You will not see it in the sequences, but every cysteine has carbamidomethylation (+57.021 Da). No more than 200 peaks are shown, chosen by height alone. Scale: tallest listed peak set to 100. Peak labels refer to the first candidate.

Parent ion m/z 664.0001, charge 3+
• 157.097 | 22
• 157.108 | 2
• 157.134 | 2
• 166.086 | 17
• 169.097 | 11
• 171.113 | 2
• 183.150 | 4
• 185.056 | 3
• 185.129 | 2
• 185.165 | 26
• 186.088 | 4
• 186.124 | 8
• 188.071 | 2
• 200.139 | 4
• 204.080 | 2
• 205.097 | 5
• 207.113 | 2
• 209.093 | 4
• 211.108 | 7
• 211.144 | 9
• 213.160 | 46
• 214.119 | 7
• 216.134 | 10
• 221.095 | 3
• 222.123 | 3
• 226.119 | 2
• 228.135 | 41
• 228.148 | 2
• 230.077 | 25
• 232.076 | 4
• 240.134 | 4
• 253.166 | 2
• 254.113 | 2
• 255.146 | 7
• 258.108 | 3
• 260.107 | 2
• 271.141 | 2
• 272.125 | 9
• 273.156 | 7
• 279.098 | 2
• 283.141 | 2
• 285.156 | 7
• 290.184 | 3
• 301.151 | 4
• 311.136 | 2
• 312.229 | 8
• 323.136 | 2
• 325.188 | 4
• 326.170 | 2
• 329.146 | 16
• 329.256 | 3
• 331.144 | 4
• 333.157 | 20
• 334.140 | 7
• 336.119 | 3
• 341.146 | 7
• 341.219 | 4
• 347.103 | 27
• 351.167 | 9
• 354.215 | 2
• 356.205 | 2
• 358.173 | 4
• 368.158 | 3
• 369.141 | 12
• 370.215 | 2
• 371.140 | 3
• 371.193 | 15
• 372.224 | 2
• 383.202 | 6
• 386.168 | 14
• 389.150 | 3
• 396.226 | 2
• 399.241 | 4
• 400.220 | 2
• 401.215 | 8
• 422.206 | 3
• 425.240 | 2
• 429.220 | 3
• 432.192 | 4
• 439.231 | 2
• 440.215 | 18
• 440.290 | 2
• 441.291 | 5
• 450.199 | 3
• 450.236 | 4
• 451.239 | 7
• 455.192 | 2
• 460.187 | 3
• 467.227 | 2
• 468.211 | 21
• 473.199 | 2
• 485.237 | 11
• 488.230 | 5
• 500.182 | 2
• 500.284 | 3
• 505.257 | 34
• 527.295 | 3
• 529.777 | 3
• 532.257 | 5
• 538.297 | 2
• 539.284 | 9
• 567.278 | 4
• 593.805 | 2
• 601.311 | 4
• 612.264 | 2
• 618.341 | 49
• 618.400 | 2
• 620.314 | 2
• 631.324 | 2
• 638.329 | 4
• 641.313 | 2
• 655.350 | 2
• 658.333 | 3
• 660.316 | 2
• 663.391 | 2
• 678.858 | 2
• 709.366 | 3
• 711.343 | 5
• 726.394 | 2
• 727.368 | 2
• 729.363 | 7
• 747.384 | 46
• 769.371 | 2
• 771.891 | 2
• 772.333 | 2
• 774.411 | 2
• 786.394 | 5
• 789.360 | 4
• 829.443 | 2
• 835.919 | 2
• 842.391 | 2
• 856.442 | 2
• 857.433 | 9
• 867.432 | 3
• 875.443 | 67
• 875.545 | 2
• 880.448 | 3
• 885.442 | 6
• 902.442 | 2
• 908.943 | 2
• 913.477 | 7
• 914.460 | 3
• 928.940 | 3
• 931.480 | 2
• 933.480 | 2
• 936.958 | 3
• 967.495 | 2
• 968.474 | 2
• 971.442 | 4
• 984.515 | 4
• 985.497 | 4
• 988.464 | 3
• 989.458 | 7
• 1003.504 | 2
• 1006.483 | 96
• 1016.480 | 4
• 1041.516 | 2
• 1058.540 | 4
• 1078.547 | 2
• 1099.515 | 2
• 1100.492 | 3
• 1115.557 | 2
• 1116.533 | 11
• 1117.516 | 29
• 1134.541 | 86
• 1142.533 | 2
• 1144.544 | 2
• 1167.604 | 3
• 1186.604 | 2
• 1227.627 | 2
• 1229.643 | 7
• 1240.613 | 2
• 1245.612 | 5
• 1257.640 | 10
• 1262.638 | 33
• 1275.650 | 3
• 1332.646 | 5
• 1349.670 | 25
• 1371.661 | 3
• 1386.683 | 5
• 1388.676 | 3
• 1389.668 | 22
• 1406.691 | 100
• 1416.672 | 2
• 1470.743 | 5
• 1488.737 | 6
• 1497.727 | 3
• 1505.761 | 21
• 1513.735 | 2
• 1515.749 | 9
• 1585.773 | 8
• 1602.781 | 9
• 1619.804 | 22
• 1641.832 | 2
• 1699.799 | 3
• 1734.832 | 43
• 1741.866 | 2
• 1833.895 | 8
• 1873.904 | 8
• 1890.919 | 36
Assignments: 157.097 [b2], 186.124 [internal NV-CO], 214.119 [internal NV], 216.134 [internal SK], 221.095 [y2], 230.077 [internal DN], 255.146 [internal GSK-H2O], 258.108 [internal QE], 260.107 [internal QM], 271.141 [internal NVG], 272.125 [internal GVD], 273.156 [internal GSK], 329.146 [internal VDN], 331.144 [y3-H2O], 356.205 [internal RQA], 358.173 [internal NVGS], 371.140 [internal MQE-H2O], 371.193 [b4], 372.224 [internal VGSK], 386.168 [internal GVDN], 389.150 [internal MQE], 401.215 [internal GSKQ], 429.220 [y7-H2O²⁺], 467.227 [b5-H2O], 468.211 [b5-NH3], 485.237 [b5], 488.230 [y4-NH3], 505.257 [y4], 527.295 [internal QEIR], 567.278 [b6-NH3], 601.311 [y5-NH3], 618.341 [y5], 747.384 [y6], 857.433 [y7-H2O], 875.443 [y7], 908.943 [y16-NH3²⁺], 936.958 [y17-H2O²⁺], 967.495 [b10-NH3], 984.515 [b10], 988.464 [y8-H2O], 989.458 [y8-NH3], 1006.483 [y8], 1115.557 [b11], 1116.533 [y9-H2O], 1117.516 [y9-NH3], 1134.541 [y9], 1245.612 [y10-NH3], 1262.638 [y10], 1332.646 [y11-NH3], 1349.670 [y11], 1388.676 [y12-H2O], 1389.668 [y12-NH3], 1406.691 [y12], 1488.737 [y13-NH3], 1505.761 [y13], 1602.781 [y14-NH3], 1619.804 [y14], 1641.832 [b15], 1734.832 [y15], 1833.895 [y16], 1873.904 [y17-NH3], 1890.919 [y17]
Leading candidate: VGVDNVGSKQMQEIRQAM
Certainty: confident
Formula: C81H140N26O28S2 | Monoisotopic mass: 1988.9772 Da | Matched intensity: 61% | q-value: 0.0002 | Source protein: Large ribosomal subunit protein uL10 (rplp-0, Q93572) | Taxon: Caenorhabditis elegans | Precursor neutral mass: 1988.978 Da | Order taken from the database: A17-M18

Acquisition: The biological material was derived from Caenorhabditis elegans. Conditions of this sample: strain: syp-4::ha(ie29); gfp::cosa-1(meIs8); genotype: HA-tagged SYP-4, GFP-tagged COSA-1; material: meiotic nuclei from germline; time: young adult (48 hours after L1); medium: peptone-enriched nematode growth medium with E. coli OP50; treatment: bait: anti-HA antibody (SYP-4::HA); extract: anti-HA immunoprecipitation, in-gel digestion. Digestion was done with chymotrypsin.